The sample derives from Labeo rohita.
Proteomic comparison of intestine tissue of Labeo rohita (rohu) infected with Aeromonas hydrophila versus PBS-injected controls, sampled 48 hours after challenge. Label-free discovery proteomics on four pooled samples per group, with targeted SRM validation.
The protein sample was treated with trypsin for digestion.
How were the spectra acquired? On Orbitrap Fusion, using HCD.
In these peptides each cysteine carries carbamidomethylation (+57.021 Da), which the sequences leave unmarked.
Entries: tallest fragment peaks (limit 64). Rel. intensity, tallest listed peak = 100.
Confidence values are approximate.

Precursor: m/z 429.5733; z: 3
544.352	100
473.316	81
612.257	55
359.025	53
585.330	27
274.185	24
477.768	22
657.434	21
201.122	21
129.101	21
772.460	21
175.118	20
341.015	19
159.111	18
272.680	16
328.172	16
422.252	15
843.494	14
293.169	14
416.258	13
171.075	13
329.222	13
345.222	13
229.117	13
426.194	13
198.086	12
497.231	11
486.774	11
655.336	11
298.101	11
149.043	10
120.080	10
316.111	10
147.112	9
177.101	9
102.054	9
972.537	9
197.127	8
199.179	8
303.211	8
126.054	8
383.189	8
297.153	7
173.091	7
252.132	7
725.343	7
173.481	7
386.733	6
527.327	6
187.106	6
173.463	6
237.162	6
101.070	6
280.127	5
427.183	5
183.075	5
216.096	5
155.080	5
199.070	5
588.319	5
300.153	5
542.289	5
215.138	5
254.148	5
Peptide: no reliable match
Neutral mass: 1285.698 Da